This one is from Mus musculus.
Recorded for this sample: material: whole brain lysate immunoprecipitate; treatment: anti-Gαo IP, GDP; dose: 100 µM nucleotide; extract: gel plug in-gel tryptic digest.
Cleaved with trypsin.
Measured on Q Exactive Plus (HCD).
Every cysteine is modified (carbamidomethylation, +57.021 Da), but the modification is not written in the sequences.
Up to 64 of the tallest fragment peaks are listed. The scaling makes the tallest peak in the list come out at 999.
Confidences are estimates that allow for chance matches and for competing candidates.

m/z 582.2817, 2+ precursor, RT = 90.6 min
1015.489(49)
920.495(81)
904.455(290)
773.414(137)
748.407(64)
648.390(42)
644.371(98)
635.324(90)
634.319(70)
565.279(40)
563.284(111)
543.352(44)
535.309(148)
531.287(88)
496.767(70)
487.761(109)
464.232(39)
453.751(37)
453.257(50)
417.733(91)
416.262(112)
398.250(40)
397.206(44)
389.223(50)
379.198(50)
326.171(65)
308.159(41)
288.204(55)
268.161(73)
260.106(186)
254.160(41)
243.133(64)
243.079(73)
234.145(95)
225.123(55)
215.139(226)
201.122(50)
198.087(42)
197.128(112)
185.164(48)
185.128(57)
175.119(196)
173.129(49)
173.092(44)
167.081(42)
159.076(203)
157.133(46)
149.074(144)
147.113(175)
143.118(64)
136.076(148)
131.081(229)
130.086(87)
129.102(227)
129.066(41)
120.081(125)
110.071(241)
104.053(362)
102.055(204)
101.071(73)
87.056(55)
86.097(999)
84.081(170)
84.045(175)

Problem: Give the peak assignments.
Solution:
- 175.119: y1
- 288.204: y2
- 416.262: y3
- 531.287: y4
- 644.371: y5
- 773.414: y6
- 904.455: y7
- 260.106: b2
- 398.250: y3-H2O
- 1015.489: y8-NH3
- 243.079: b2-NH3
- 84.045: imm(E-H2O)
- 86.097: imm(L/I)
- 101.071: imm(Q)
- 102.055: imm(E)
- 104.053: imm(M)

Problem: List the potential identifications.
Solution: MQMEIDQLR
Match confidence: 99%

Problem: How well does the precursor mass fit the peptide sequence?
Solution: A theoretical m/z of 582.2810 puts the error at +1.2 ppm.

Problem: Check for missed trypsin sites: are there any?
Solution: Zero missed sites.